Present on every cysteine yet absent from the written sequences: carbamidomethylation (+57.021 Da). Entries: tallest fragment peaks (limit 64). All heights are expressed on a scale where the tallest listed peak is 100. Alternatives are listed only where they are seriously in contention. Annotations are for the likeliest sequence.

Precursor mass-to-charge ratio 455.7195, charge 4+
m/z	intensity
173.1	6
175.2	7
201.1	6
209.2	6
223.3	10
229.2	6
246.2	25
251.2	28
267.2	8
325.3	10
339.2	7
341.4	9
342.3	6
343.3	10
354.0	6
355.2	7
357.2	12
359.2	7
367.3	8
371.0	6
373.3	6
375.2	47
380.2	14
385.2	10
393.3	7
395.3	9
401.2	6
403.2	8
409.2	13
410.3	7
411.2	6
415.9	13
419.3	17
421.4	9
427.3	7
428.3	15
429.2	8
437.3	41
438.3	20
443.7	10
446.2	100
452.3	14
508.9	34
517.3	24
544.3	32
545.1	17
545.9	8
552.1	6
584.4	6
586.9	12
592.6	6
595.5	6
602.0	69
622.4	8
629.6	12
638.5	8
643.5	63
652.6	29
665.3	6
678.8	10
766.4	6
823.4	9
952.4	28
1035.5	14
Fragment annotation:
| m/z | ion |
|---|---|
| 175.2 | y1 |
| 246.2 | y2 |
| 375.2 | y3 |
| 446.2 | y4 |
| 517.3 | y5 |
| 367.3 | y7^2 |
| 403.2 | y8^2 |
| 251.2 | b2 |
| 380.2 | b3 |
| 622.4 | b5 |
| 415.9 | b7^2 |
| 508.9 | b9^2 |
| 544.3 | b10^2 |
| 602.0 | b11^2 |
| 652.6 | b12^2 |
| 823.4 | b16^2 |
| 229.2 | y2-NH3 |
| 357.2 | y3-H2O |
| 428.3 | y4-H2O |
| 643.5 | b12-H2O^2 |
| 665.3 | a6 |
Peptide: LHELEAHADADTAAEAR (confidence 99%)
Elemental formula: C75H118N24O29; Theoretical neutral mass: 1818.8497 Da; Precursor mass error: -0.4 ppm; Bonds covered: 12 of 16; Precursor neutral mass: 1818.849 Da

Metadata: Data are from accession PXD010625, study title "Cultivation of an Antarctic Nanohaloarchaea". The sample: run type: fraction series; organism: Candidatus Nanohaloarchaeum antarcticus with Halorubrum lacusprofundi (enrichment co-culture); material: cells (whole cell protein extract); extract: SDS-PAGE gel slice, in-gel trypsin digest; fraction: gel slice below 52 kDa. The peptides come from proteins digested with trypsin. MS/MS acquired on Orbitrap Fusion Lumos. Fragments were measured at unit resolution, so match them within 0.5 m/z.